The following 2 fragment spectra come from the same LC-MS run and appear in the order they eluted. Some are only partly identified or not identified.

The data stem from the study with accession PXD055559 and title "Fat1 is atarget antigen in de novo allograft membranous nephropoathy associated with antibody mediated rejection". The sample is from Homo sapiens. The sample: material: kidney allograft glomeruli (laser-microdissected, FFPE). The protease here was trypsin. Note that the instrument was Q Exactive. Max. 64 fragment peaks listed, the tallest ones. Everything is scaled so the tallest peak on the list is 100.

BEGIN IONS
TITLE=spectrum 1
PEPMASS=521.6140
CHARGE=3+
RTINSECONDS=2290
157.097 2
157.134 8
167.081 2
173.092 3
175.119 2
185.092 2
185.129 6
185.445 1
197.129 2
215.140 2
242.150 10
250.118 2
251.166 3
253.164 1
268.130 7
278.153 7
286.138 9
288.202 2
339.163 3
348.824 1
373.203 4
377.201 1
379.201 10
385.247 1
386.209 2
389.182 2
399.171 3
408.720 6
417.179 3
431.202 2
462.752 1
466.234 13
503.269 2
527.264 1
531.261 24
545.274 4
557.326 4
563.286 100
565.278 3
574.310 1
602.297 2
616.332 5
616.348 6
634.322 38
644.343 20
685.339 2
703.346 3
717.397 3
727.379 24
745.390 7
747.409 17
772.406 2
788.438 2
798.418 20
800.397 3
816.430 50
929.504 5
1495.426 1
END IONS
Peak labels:
mz,ion
278.153,y2 +MK
379.201,y3 +T
466.234,y4 +S
563.286,y5 +P
634.322,y6 +A
747.409,y7 +L
531.261,b4
644.343,b5 +I
745.390,b6 +T
373.203,b6++
816.430,b7 +A
408.720,b7++
929.504,b8 +L
545.274,y5-H2O
727.379,b6-H2O
798.418,b7-H2O
503.269,a4
616.348,a5
717.397,a6
788.438,a7
157.097,internal PS-CO
157.134,internal AL-CO
167.081,internal PS-H2O
173.092,internal TA
185.092,internal PS
185.129,internal AL
197.129,internal IT-H2O
215.140,internal IT
268.130,internal PST-H2O
286.138,internal PST
385.247,internal K(me)EI
417.179,internal PSTM
Peptide: MQK(me)EITALAPSTMK
Reliability: 70%
Next best: MQKE(me)ITALAPSTMK (15%)
The fragments leave the site open.

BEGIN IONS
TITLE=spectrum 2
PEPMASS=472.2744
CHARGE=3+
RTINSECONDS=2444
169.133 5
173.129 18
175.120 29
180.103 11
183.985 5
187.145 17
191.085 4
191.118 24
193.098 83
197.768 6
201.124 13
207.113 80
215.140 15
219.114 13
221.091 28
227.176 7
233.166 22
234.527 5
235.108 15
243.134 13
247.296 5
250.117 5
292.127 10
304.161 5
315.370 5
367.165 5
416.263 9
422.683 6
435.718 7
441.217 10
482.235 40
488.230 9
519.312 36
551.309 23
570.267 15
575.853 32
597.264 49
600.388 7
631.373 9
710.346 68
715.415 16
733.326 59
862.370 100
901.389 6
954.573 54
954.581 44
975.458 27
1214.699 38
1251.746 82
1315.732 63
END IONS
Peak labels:
mz,ion
175.120,y1 +R
600.388,y5
715.415,y6 +D
954.573,y8 +PK(me)
551.309,y9++ +M(ox)
1214.699,y10 +I
1315.732,y11 +T
201.124,b2 +VT
519.312,y9-CH4SO++
1251.746,y11-CH4SO
173.129,a2
Peptide: VTIM(ox)PK(me)DIQLAR
Reliability: 85%
Theoretical neutral mass: 1413.8014 Da | Error: -0.0 ppm | Bond coverage: 7 of 11